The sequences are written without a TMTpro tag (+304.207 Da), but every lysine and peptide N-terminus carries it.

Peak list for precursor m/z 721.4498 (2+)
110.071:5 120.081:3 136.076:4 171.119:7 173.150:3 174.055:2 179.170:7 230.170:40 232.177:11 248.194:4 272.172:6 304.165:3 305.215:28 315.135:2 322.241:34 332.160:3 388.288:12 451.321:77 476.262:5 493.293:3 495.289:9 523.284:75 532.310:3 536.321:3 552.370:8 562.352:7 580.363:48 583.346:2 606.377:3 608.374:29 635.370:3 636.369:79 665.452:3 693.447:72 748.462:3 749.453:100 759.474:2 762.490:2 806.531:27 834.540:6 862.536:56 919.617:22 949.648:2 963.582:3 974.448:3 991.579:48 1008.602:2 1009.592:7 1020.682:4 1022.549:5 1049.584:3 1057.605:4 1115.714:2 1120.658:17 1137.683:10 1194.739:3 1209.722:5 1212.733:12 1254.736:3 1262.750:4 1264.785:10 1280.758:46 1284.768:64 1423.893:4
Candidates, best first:
1. LMSLLEK	80%
Precursor neutral mass: 1440.885 Da
Identified fragments: 451.32 = y1 | 580.36 = y2 | 693.45 = y3 | 806.53 = y4 | 636.37 = b3 | 749.45 = b4 | 862.54 = b5 | 991.58 = b6 | 562.35 = y2-H2O | 608.37 = a3 | 834.54 = a5 | 963.58 = a6 | 305.22 = cleaved tag

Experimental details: The specimen is from Mus musculus. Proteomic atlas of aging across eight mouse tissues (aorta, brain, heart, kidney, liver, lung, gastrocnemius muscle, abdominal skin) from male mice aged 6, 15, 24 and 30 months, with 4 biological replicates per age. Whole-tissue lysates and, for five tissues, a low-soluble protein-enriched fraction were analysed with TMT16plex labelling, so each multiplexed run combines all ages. Sample details: strain: C57BL/6J; genotype: wild type; mixed in run: ages 6, 15, 24 and 30 months. Cleavage enzyme: trypsin. Spectrometer: Orbitrap Fusion Lumos.